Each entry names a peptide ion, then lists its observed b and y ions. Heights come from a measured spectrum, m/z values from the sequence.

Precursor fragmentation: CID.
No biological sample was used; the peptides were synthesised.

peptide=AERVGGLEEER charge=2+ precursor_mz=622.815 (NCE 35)
175.119 30 y1
201.087 10 b2
285.653 30 b6++
304.162 569 y2
357.188 110 b3
395.190 10 y7++
406.717 30 b8++
433.204 240 y3
444.725 30 y8++
456.257 90 b4
471.238 100 b9++
513.278 60 b5
522.775 649 y9++
562.247 180 y4
570.299 130 b6
587.297 110 y10++
675.331 30 y5
683.383 100 b7
732.352 90 y6
789.374 320 y7
812.426 430 b8
888.442 390 y8
941.469 999 b9
1070.511 360 b10

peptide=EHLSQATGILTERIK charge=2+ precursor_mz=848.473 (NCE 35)
267.109 67 b2
380.193 266 b3
416.298 333 y3
436.782 133 y7++
465.293 67 y8++
467.225 67 b4
545.341 200 y4
576.306 133 b11++
595.283 133 b5
640.828 67 b12++
646.388 666 y5
658.880 67 y12++
666.321 333 b6
715.422 999 y13++
718.878 266 b13++
759.472 733 y6
767.368 333 b7
775.420 733 b14++
783.952 999 y14++
824.390 266 b8
872.556 200 y7
929.578 533 y8
937.474 333 b9
1030.625 599 y9
1050.558 200 b10
1101.663 666 y10
1229.721 266 y11
1280.648 133 b12
1316.753 666 y12
1429.837 333 y13
1549.833 67 b14

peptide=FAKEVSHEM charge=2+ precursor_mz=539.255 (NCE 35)
219.113 70 b2
238.629 10 b4++
279.101 40 y2
301.634 10 y5++
347.208 70 b3
400.208 180 b7++
416.160 110 y3
430.203 390 y7++
464.730 999 b8++
465.721 180 y8++
476.250 130 b4
503.192 260 y4
575.319 150 b5
602.260 190 y5
662.351 110 b6
731.303 310 y6
799.410 290 b7
859.398 180 y7
928.452 20 b8
930.435 30 y8

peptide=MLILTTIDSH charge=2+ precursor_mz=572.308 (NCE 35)
243.109 100 y2
245.132 539 b2
358.216 729 b3
450.245 90 y8++
471.300 500 b4
506.787 30 y9++
673.395 999 b6
786.399 919 y7
899.483 799 y8
901.506 50 b8
988.538 20 b9
1012.567 50 y9

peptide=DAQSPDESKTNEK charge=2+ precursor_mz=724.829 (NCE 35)
276.155 24 y2
315.130 24 b3
390.198 59 y3
402.162 238 b4
475.725 119 y8++
479.709 24 b9++
491.246 71 y4
524.251 166 y9++
567.767 131 y10++
587.255 36 b11++
614.242 143 b6
619.341 131 y5
631.797 131 y11++
667.315 559 y12++
706.373 999 y6
743.284 59 b7
835.416 238 y7
950.443 190 y8
958.411 36 b9
1047.495 844 y9
1059.459 12 b10
1134.527 166 y10
1173.502 36 b11
1302.544 83 b12

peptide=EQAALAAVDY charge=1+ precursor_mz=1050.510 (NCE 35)
513.267 60 b5
584.304 110 b6
651.335 60 y6
655.341 270 b7
722.372 40 y7
754.409 999 b8
793.409 50 y8
869.436 420 b9

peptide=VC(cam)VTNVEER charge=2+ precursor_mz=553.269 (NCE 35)
175.119 20 y1
260.106 370 b2
304.162 80 y2
359.175 160 b3
433.204 210 y3
460.222 60 b4
503.735 300 y8++
532.273 80 y4
574.265 30 b5
646.315 180 y5
673.334 70 b6
747.363 719 y6
802.376 30 b7
846.432 999 y7
931.419 20 b8
1006.462 30 y8

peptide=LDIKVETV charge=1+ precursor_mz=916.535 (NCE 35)
342.202 60 b3
470.297 240 b4
569.366 669 b5
575.340 100 y5
688.424 999 y6
698.408 749 b6
799.456 909 b7
803.451 20 y7

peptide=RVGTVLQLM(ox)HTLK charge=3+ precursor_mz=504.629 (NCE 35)
260.197 68 y2
313.198 114 b3
361.245 114 y3
377.732 91 b7++
379.715 91 y6++
414.246 114 b4
434.274 159 b8++
443.744 159 y7++
498.303 999 y4
513.314 681 b5
576.321 114 b10++
626.398 522 b6
645.339 204 y5
678.389 23 y12++
683.387 272 b12++
754.457 227 b7
758.423 409 y6
867.541 23 b8
886.482 182 y7

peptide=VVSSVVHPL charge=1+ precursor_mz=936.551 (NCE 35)
366.214 110 y3
373.208 20 b4
465.282 30 y4
472.277 60 b5
564.350 40 y5
571.345 60 b6
651.382 20 y6
708.404 999 b7
738.414 30 y7
805.457 90 b8

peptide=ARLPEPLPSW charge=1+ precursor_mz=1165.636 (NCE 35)
341.230 50 b3
389.182 350 y3
438.282 20 b4
502.266 20 y4
567.325 999 b5
599.319 290 y5
664.378 30 b6
777.462 240 b7
825.414 160 y7
874.515 40 b8
938.498 230 y8
961.547 370 b9
1094.599 20 y9

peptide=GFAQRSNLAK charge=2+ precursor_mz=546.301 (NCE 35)
205.097 70 b2
218.150 150 y2
276.134 40 b3
331.234 50 y3
381.188 10 b7++
408.738 60 y7++
437.730 100 b8++
444.257 230 y8++
445.277 30 y4
473.249 40 b9++
517.791 60 y9++
532.309 90 y5
560.294 100 b5
647.326 40 b6
688.410 80 y6
761.369 190 b7
816.469 80 y7
874.453 500 b8
887.506 120 y8
945.490 999 b9

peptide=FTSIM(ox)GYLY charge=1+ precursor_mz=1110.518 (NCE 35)
449.239 423 b4
458.229 17 y3
515.250 34 y4
596.275 102 b5
653.296 68 b6
662.285 474 y5
775.370 85 y6
816.360 525 b7
862.401 169 y7
929.444 999 b8

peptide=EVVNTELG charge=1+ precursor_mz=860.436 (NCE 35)
328.187 20 b3
419.214 20 y4
442.230 60 b4
533.257 90 y5
543.277 180 b5
632.325 130 y6
672.320 699 b6
731.393 10 y7
785.404 999 b7